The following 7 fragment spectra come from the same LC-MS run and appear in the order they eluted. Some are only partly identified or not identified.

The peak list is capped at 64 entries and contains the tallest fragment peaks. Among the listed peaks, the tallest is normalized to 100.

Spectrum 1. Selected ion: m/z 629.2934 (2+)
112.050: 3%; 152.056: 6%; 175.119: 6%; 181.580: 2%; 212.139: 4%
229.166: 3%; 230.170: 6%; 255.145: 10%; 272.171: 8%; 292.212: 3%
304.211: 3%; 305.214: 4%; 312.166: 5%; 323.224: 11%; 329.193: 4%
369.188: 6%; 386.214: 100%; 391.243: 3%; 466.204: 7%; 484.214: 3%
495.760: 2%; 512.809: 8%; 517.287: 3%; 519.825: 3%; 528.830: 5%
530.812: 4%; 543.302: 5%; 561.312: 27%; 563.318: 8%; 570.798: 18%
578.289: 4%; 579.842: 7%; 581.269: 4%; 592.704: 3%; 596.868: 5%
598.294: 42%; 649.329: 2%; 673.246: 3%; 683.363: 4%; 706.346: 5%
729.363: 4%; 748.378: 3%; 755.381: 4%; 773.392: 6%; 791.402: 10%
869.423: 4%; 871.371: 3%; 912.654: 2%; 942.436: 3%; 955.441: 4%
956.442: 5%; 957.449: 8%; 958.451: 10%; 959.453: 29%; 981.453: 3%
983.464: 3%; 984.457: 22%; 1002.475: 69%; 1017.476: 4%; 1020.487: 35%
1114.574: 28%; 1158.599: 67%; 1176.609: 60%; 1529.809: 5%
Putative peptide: [+304.2071]-STS[+79.9663]PDGGPR
P(correct): 0.70
Other contenders: [+304.2071]-S[+79.9663]TSPDGGPR (prob. 0.20); [+304.2071]-ST[+79.9663]SPDGGPR (prob. 0.10)
The peaks do not settle the modification site.
Labelled peaks for the leading candidate:
- 386.214: y4
- 598.294: y6
- 255.145: y2-NH3
- 272.171: y2
- 175.119: y1
- 369.188: y4-NH3
- 312.166: y3-NH3
- 305.214: cleaved tag
- 329.193: y3
- 581.269: y6-NH3
- 484.214: y5-NH3

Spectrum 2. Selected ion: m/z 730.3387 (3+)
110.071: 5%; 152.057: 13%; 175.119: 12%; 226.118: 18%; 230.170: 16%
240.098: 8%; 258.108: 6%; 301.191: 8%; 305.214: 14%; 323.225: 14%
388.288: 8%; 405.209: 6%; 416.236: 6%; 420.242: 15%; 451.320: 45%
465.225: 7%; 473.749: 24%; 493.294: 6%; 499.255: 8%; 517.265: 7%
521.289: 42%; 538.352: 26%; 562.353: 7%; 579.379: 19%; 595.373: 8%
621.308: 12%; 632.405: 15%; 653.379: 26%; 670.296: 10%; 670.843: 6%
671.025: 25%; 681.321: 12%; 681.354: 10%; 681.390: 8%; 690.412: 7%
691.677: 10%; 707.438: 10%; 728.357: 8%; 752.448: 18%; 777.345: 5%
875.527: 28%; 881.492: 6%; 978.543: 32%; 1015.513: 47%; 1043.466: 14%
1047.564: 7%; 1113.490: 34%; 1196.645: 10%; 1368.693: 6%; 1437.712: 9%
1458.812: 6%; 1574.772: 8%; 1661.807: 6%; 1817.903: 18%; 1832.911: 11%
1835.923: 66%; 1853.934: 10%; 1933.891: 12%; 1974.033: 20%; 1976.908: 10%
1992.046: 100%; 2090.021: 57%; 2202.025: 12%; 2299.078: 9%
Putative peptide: [+304.2071]-RAS[+79.9663]TEDS[+79.9663]PEVDSK[+304.2071]
P(correct): 0.95
Modifications: a TMTpro tag on the N-terminus, phosphorylation on S3, phosphorylation on S7 and a TMTpro tag on K13 | Chemical formula: C72[13C]14H145N19[15N]4O38P2 | Backbone bonds with an ion: 7 of 12 | Order taken from the database: R1-E5, D6-S7
Labelled peaks:
- 451.320: y1
- 1113.490: b7-H3PO4
- 978.543: y6
- 653.379: y3
- 538.352: y2
- 473.749: b6-H3PO4²⁺
- 752.448: y4
- 305.214: cleaved tag
- 670.296: b9-H3PO4²⁺
- 301.191: b3-H3PO4²⁺
- 465.225: b5²⁺
- 1047.564: y7-H3PO4
- 416.236: b5-H3PO4²⁺
- 881.492: y5
- 777.345: b11-H3PO4²⁺

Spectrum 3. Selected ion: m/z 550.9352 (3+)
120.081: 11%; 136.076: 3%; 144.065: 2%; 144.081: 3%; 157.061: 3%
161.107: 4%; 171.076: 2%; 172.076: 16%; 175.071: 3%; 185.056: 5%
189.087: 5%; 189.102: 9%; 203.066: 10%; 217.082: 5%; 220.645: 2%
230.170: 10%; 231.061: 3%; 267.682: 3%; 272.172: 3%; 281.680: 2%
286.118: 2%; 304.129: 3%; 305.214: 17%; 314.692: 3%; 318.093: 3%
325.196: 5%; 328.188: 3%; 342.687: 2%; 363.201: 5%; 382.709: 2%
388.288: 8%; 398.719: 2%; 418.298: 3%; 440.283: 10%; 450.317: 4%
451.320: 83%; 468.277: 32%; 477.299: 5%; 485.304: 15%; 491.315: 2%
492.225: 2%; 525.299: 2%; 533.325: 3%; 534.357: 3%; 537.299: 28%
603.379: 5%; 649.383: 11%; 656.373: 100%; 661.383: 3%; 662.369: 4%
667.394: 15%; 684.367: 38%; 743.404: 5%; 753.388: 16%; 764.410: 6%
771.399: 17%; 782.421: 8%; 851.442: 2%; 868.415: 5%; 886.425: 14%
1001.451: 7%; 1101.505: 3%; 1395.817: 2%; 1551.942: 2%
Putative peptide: [+304.2071]-YS[+79.9663]FSDDTK[+304.2071]
P(correct): 0.99
Modifications: a TMTpro tag on the N-terminus, phosphorylation on S2 and a TMTpro tag on K8 | Chemical formula: C58[13C]14H110N11[15N]4O26P | Backbone bonds with an ion: 4 of 7 | Order taken from the database: S2-S4, D6-T7
Labelled peaks:
- 451.320: y1
- 684.367: b3-H3PO4
- 468.277: b1
- 537.299: b2-H3PO4
- 305.214: cleaved tag
- 771.399: b4-H3PO4
- 667.394: y3
- 886.425: b5-H3PO4
- 120.081: imm(F)
- 649.383: y3-H2O
- 203.066: internal-SD
- 440.283: a1
- 782.421: y4
- 1001.451: b6-H3PO4
- 764.410: y4-H2O
- 217.082: internal-DT
- 189.087: internal-DT-CO
- 325.196: y3-H2O²⁺
- 185.056: internal-SD-H2O
- 231.061: internal-DD
- 318.093: internal-SDD
- 267.682: y2-H2O²⁺
- 534.357: y2-H2O
- 175.071: internal-SD-CO
- 136.076: imm(Y)
- 851.442: y5-H2O
- 382.709: y4-H2O²⁺

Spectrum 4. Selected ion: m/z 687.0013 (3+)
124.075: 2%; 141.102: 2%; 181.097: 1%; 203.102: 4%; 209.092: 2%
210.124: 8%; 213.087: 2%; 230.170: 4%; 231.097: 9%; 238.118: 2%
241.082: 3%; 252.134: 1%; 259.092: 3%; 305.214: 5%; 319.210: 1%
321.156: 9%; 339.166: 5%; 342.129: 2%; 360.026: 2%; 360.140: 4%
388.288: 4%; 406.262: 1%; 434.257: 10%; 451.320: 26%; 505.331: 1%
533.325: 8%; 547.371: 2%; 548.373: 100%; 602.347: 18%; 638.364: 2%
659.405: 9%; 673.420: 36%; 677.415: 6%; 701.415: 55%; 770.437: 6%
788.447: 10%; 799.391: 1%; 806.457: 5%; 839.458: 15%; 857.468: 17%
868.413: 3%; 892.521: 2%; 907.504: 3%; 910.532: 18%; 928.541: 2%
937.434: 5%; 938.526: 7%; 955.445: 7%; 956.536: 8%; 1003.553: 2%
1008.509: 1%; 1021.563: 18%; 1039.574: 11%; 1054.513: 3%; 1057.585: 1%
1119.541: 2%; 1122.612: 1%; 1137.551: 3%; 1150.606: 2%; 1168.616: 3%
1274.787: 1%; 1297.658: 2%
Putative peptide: [+304.2071]-EVS[+79.9663]VSS[+79.9663]VTEEPK[+304.2071]
P(correct): 0.55
Other contenders: [+304.2071]-EVS[+79.9663]VS[+79.9663]SVTEEPK[+304.2071] (prob. 0.45)
The peaks do not settle the modification site.
Labelled peaks for the leading candidate:
- 548.373: y2
- 701.415: b4-H3PO4
- 451.320: y1
- 602.347: b3-H3PO4
- 788.447: b5-H3PO4
- 434.257: b1
- 659.405: y3-H2O
- 231.097: internal-TE
- 533.325: b2
- 955.445: b6-H3PO4
- 677.415: y3
- 806.457: y4
- 305.214: cleaved tag
- 203.102: internal-TE-CO
- 360.140: internal-TEE
- 259.092: internal-EE
- 907.504: y5
- 868.413: b5-H2O
- 241.082: internal-EE-H2O
- 1054.513: b7-H3PO4
- 213.087: internal-TE-H2O
- 342.129: internal-TEE-H2O
- 799.391: b4
- 406.262: a1
- 505.331: a2

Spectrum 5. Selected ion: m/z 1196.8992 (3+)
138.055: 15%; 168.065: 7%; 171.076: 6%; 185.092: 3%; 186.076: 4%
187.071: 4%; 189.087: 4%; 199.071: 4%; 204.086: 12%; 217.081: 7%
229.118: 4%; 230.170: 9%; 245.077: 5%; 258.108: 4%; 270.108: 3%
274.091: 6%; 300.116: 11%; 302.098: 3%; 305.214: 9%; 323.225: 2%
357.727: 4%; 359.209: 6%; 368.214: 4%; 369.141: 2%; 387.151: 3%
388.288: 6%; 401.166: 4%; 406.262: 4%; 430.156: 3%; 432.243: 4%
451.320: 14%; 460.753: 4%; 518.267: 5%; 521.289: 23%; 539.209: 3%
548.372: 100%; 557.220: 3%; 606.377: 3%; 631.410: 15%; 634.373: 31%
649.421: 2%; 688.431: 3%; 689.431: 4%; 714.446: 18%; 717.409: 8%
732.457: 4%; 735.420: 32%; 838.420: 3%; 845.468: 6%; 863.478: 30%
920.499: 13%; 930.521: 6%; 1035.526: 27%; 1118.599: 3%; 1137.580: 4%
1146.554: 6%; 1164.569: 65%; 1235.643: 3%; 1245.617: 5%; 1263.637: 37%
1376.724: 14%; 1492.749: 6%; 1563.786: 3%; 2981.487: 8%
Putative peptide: [+304.2071]-TDLTQGDEVIDTTSEAGETSSTSETT[+79.9663]PK[+304.2071]
P(correct): 0.45
Other contenders: [+304.2071]-TDLTQGDEVIDTTSEAGETSSTSET[+79.9663]TPK[+304.2071] (prob. 0.20); [+304.2071]-TDLTQGDEVIDT[+79.9663]TSEAGETSSTSETTPK[+304.2071] (prob. 0.10); [+304.2071]-TDLTQGDEVIDTT[+79.9663]SEAGETSSTSETTPK[+304.2071] (prob. 0.05); none of these (prob. 0.20)
The peaks do not settle the modification site.
Labelled peaks for the leading candidate:
- 548.372: y2
- 1164.569: b8
- 1263.637: b9
- 735.420: b4
- 634.373: b3
- 863.478: b5
- 1035.526: b7
- 521.289: b2
- 631.410: y3-H3PO4
- 1376.724: b10
- 451.320: y1
- 920.499: b6
- 305.214: cleaved tag
- 717.409: b4-H2O
- 217.081: internal-DT
- 1146.554: b8-H2O
- 171.076: internal-TS-H2O
- 845.468: b5-H2O
- 245.077: internal-DE
- 1245.617: b9-H2O
- 258.108: internal-EAG
- 406.262: b1
- 189.087: internal-TS
- 732.457: y4-H3PO4
- 187.071: internal-GE
- 229.118: internal-DL
- 199.071: internal-DT-H2O
- 401.166: internal-GDEV
- 1235.643: a9
- 606.377: a3
- 302.098: internal-GDE
- 387.151: internal-EAGE
- 430.156: internal-QGDE

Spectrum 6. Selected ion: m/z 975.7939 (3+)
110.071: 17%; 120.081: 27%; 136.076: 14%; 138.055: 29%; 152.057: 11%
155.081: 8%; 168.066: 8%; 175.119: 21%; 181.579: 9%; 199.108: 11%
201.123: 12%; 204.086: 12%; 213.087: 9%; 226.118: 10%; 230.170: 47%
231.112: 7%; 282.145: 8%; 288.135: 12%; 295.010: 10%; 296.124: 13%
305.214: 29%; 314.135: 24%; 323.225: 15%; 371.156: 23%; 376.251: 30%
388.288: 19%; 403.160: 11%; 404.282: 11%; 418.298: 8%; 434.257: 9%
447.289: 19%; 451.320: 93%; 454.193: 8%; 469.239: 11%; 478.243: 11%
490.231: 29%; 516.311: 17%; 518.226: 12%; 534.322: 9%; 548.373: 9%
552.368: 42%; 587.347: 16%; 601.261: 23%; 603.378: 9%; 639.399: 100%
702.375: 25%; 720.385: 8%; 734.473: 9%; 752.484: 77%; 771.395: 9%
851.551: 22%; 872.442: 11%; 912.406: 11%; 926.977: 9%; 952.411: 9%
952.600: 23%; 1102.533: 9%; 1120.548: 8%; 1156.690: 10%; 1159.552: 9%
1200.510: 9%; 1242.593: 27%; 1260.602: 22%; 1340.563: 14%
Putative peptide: [+304.2071]-AASADS[+79.9663]TTEGT[+79.9663]PTDGFTVLSTK[+304.2071]
P(correct): 0.50
Other contenders: [+304.2071]-AASADST[+79.9663]TEGT[+79.9663]PTDGFTVLSTK[+304.2071] (prob. 0.15); [+304.2071]-AASADS[+79.9663]T[+79.9663]TEGTPTDGFTVLSTK[+304.2071] (prob. 0.10); [+304.2071]-AASADS[+79.9663]TTEGTPT[+79.9663]DGFTVLSTK[+304.2071] (prob. 0.05); none of these (prob. 0.20)
The peaks do not settle the modification site.
Labelled peaks for the leading candidate:
- 639.399: y3
- 451.320: y1
- 752.484: y4
- 552.368: y2
- 376.251: b1
- 305.214: cleaved tag
- 120.081: imm(F)
- 702.375: b5-H2O
- 314.135: internal-PTD
- 952.600: y6
- 371.156: internal-PTDG
- 851.551: y5
- 447.289: b2
- 516.311: b3-H2O
- 587.347: b4-H2O
- 296.124: internal-PTD-H2O
- 518.226: internal-PTDGF
- 201.123: internal-TV
- 199.108: internal-PT
- 1156.690: y8
- 534.322: b3
- 1200.510: b9-H2O
- 734.473: y4-H2O
- 720.385: b5
- 1120.548: b9-H3PO4

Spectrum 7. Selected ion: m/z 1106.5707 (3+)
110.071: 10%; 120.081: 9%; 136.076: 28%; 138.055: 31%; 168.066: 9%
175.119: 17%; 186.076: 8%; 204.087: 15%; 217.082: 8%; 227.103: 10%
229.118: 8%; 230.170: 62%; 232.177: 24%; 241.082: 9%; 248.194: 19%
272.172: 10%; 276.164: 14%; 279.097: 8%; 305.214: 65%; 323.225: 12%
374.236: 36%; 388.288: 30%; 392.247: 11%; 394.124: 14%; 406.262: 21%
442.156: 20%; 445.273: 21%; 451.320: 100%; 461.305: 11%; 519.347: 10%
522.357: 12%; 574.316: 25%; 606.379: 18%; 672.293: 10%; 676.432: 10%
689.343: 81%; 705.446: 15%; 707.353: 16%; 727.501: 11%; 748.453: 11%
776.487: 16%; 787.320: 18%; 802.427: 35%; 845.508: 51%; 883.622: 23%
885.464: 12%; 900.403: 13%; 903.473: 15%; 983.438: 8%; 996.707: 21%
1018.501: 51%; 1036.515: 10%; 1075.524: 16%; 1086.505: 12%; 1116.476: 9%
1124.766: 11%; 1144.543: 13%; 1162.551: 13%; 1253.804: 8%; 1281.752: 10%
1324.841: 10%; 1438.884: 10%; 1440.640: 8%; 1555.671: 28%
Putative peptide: [+304.2071]-S[+79.9663]AEDLTDGSYDDILNAEQLK[+304.2071]K[+304.2071]
P(correct): 0.99
Modifications: a TMTpro tag on the N-terminus, phosphorylation on S1, a TMTpro tag on K20 and a TMTpro tag on K21 | Chemical formula: C122[13C]21H233N28[15N]6O52P | Backbone bonds with an ion: 12 of 20 | Order taken from the database: S1-E3, T6-D7, G8-I13
Labelled peaks:
- 451.320: y1
- 689.343: b4-H3PO4
- 305.214: cleaved tag
- 1018.501: b7-H3PO4
- 802.427: b5-H3PO4
- 1555.671: b12-H3PO4
- 136.076: imm(Y)
- 574.316: b3-H3PO4
- 883.622: y2
- 996.707: y3
- 445.273: b2-H3PO4
- 787.320: b4
- 1075.524: b8-H3PO4
- 776.487: y8²⁺
- 903.473: b6-H3PO4
- 394.124: internal-YDD
- 1162.551: b9-H3PO4
- 900.403: b5
- 1124.766: y4
- 1438.884: y7
- 1324.841: y6
- 672.293: b3
- 1116.476: b7
- 229.118: internal-DL
- 217.082: internal-TD
- 1440.640: b11-H3PO4
- 1253.804: y5
- 983.438: b6-H2O
- 279.097: internal-YD

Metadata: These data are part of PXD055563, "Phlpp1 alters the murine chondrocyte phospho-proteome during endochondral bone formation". Sampled organism(s): Mus musculus. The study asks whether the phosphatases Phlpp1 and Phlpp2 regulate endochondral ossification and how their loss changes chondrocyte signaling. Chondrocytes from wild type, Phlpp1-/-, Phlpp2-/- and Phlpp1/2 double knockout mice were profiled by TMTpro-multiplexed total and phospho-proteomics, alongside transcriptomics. The sample: material: chondrocytes; extract: phosphopeptide enriched (Fe-NTA); fraction: 05. The peptides come from proteins digested with trypsin. The experiment used Orbitrap Fusion Lumos as its mass spectrometer.